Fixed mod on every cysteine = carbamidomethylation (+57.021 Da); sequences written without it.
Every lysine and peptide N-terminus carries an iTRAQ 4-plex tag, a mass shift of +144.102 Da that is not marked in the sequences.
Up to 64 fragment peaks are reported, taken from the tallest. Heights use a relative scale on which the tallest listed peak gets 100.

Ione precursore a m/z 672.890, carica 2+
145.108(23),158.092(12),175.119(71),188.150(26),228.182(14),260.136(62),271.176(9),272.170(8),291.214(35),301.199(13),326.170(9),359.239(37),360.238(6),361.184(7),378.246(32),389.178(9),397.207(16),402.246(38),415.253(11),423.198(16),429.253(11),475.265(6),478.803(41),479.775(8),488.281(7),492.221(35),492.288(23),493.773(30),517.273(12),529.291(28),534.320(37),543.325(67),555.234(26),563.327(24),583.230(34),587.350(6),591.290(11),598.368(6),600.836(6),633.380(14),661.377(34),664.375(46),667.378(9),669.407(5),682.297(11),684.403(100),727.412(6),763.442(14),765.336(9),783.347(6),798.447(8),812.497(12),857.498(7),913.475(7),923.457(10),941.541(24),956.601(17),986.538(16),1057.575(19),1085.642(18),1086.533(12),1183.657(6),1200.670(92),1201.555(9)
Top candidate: DEKPVEAIR, confident, 99%
PTMs: only the fixed ones | Monoisotopic mass: 1343.7652 Da | Backbone bonds with an ion: 8 of 8 | Neutral mass: 1343.765 Da
Fragment assignments:
m/z 145.108: cleaved tag
m/z 158.092: y1-NH3
m/z 175.119: y1
m/z 260.136: b1
m/z 271.176: y2-NH3
m/z 326.170: internal-PVE
m/z 359.239: y3
m/z 361.184: a2
m/z 389.178: b2
m/z 397.207: internal-PVEA
m/z 402.246: internal-EK
m/z 429.253: b5++
m/z 478.803: y7++
m/z 488.281: y4
m/z 493.773: b6++
m/z 529.291: b7++
m/z 534.320: y8-H2O++
m/z 543.325: y8++
m/z 587.350: y5
m/z 598.368: internal-EKPV
m/z 633.380: a3
m/z 661.377: b3
m/z 664.375: prec-NH3++
m/z 667.378: y6-NH3
m/z 684.403: y6
m/z 857.498: b5
m/z 956.601: y7
m/z 986.538: b6
m/z 1057.575: b7
m/z 1085.642: y8

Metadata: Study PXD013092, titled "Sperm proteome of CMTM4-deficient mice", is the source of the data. Sample organism: Mus musculus. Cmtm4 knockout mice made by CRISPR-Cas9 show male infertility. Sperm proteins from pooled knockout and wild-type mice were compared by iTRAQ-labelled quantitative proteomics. Sample details: material: sperm; itraq mix: Cmtm4 knockout and wild type. For digestion, trypsin was used. Instrument used: Q Exactive.